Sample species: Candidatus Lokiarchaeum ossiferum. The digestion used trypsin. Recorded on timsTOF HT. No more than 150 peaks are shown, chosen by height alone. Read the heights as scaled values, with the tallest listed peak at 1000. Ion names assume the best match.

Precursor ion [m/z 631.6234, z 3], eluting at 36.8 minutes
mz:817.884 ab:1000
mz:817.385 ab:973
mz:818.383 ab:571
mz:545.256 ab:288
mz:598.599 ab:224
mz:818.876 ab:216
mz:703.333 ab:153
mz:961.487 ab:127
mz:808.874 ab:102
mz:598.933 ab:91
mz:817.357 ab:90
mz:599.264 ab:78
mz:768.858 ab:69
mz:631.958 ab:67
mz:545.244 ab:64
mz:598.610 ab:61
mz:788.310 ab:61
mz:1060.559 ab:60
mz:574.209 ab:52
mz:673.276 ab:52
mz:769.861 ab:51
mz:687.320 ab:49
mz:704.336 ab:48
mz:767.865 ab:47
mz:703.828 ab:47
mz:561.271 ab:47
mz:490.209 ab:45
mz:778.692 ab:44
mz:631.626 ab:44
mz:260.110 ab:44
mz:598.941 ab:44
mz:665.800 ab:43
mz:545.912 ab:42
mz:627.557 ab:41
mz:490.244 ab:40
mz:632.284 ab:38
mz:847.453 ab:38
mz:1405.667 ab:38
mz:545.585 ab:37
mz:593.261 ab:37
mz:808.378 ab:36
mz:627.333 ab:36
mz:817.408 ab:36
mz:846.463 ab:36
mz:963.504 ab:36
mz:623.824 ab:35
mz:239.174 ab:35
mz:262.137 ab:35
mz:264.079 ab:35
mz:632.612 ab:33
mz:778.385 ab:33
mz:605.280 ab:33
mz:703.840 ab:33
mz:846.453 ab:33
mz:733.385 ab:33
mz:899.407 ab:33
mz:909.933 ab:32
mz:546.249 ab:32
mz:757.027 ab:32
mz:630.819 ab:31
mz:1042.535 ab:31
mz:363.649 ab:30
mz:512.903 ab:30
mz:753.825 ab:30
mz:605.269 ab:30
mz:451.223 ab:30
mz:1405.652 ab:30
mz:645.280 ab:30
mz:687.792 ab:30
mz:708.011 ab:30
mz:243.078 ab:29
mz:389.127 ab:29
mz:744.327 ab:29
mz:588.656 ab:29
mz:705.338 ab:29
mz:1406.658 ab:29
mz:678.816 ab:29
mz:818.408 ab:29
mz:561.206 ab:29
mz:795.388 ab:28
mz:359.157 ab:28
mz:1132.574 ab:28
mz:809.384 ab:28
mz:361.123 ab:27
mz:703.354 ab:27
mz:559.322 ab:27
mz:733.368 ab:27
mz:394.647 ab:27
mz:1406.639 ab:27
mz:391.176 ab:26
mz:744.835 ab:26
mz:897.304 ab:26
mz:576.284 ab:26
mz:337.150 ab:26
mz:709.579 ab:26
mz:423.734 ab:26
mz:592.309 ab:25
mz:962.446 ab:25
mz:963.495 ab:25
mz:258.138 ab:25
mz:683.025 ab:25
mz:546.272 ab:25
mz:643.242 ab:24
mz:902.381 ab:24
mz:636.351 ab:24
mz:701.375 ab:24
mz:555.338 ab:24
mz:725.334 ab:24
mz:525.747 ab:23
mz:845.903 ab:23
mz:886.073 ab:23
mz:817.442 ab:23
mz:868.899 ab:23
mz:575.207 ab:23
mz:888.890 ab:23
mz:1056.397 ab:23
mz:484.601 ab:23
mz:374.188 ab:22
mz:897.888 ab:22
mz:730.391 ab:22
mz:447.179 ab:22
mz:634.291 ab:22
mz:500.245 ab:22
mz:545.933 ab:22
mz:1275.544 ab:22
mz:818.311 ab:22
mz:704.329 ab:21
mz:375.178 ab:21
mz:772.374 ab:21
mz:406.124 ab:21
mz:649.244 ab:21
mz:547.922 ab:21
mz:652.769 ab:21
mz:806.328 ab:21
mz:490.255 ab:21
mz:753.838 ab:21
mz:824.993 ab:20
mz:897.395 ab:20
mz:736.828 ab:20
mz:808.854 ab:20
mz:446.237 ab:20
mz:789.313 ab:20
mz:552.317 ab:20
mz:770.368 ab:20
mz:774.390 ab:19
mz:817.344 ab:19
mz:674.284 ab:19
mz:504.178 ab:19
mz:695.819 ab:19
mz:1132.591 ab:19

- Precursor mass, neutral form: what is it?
  Multiplying (m/z − 1.00728) by 3 gives a neutral mass of 1891.848 Da.

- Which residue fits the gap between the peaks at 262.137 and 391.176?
  A gap of 129.039 fits glutamate (E), residue mass 129.043.

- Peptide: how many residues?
  The peptide has 16 residues.

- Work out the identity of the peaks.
  260.110 (b2), 262.137 (y2), 391.176 (y3), 406.124 (int MC[+57.0215]N), 423.734 (y7++), 490.244 (y4), 545.256 (y14+++), 545.585 (y14+++ iso1), 574.209 (int PMC[+57.0215]NA), 575.207 (int PMC[+57.0215]NA iso1), 598.599 (y15+++), 598.933 (y15+++ iso1), 599.264 (y15+++ iso2), 605.280 (y5), 631.626 (precursor+++), 631.958 (precursor+++ iso1), 703.333 (y12++), 703.840 (y12++ iso1), 704.336 (y12++ iso2), 733.368 (y6), 768.858 (y13++), 808.378 (y14-H2O++), 808.874 (y14-NH3++), 817.385 (y14++), 817.884 (y14++ iso1), 818.383 (y14++ iso2), 846.453 (y7), 888.890 (y15-NH3++), 897.395 (y15++), 961.487 (y8), 1042.535 (y9-H2O), 1060.559 (y9), 1405.667 (y12)

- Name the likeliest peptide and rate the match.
  VC[+57.0215]PMC[+57.0215]NAVDIKDVEDK
Assignment confidence: very high, 99%